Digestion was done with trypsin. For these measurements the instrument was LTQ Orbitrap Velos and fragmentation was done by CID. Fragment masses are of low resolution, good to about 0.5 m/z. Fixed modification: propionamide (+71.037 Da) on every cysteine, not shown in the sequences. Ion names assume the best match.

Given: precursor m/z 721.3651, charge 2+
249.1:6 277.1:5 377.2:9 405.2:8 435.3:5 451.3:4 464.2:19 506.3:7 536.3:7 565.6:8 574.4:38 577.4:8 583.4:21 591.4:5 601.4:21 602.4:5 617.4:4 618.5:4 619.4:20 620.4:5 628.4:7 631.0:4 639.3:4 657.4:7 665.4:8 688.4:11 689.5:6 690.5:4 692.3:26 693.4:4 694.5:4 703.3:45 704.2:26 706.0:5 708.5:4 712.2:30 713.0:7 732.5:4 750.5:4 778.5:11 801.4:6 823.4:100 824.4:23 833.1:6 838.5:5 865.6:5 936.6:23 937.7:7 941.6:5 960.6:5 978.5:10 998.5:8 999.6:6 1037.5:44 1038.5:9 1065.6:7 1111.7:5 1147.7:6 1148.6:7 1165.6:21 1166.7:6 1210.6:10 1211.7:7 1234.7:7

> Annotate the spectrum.
- a2, 249.1
- b2, 277.1
- y3, 377.2
- b3, 405.2
- y4, 464.2
- b4, 506.3
- y10-H2O++, 574.4
- y5, 577.4
- y10++, 583.4
- a5, 591.4
- b5-H2O, 601.4
- b5, 619.4
- b5 iso1, 620.4
- y6, 692.3
- y6 iso1, 693.4
- parent-H2O++, 712.2
- b6-H2O, 732.5
- b6, 750.5
- y7, 823.4
- y7 iso1, 824.4
- b7, 865.6
- y8, 936.6
- y8 iso1, 937.7
- b8-H2O, 960.6
- b8, 978.5
- y9, 1037.5
- y9 iso1, 1038.5
- b9, 1065.6
- y10, 1165.6

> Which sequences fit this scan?
- YLQTLMDISTEK 99%

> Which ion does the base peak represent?
The identity of the m/z 823.4 peak is y7: the last 7 residues (MDISTEK), charge 1+.

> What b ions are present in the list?
b2, b3, b4, b5, b6, b7, b8 and b9.